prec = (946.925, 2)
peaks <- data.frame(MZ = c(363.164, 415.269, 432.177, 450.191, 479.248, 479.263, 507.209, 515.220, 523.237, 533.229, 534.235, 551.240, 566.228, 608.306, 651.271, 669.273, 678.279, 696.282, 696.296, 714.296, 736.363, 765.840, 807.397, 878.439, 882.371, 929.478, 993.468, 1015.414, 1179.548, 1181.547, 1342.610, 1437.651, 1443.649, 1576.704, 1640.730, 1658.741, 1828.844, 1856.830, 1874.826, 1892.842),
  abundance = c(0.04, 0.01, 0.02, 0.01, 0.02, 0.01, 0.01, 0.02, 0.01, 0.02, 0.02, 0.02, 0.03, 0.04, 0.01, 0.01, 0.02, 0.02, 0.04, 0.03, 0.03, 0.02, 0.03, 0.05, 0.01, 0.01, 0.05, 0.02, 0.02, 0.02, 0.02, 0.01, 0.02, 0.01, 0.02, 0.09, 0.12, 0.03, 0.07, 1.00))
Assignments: 479.263 y4+, 608.306 y5+ +E, 736.363 y6+ +Q, 807.397 y7+ +A, 878.439 y8+ +A, 993.468 y9+ +D, 1179.548 y10+ +W, 1342.610 y11+ +Y, 1443.649 y12+ +T, 765.840 y13++ +S, 1658.741 y14+ +Q, 363.164 b3+ +SFQ, 450.191 b4+ +S, 551.240 b5+ +T, 714.296 b6+ +Y, 1015.414 b8+ +WD, 1640.730 y14-H2O+, 533.229 b5-H2O+, 696.296 b6-H2O+, 882.371 b7-H2O+, 1892.842 precursor+
Top hit: SFQSTYWDAAQEGM[+15.9949]KK
Conf.: high, 99%
Lower-ranked matches: none
Chemical formula: C83H121N21O28S | Theoretical neutral mass: 1891.8411 Da | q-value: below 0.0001

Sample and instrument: Digested with trypsin.